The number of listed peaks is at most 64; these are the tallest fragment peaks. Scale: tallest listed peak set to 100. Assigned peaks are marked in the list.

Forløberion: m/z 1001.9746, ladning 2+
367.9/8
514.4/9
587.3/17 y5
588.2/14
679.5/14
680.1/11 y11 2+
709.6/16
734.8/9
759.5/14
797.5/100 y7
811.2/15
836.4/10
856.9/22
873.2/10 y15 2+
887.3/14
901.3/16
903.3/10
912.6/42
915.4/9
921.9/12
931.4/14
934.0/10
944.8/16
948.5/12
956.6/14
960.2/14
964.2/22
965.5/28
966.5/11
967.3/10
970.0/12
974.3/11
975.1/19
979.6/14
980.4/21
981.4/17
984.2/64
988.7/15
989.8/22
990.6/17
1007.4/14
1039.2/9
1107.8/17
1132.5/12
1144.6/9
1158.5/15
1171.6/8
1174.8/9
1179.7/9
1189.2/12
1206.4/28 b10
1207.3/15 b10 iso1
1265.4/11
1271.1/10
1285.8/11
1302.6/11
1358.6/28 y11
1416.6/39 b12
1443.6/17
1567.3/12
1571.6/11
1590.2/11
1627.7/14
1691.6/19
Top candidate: EEALSDWEM[+15.9949]VPLPIDSR (prob. 40%); alternatively another sequence or form (prob. 60%)
Neutral mass: 2001.935 Da

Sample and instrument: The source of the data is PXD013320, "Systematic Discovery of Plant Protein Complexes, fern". Sample origin: Ceratopteris richardii. Sample conditions: run type: fraction series; material: frond extract; extract: native extract, size exclusion chromatography. The enzyme used for digestion was trypsin. The instrument in this experiment was Orbitrap Fusion. MS2 resolution: low (0.5 m/z tolerance).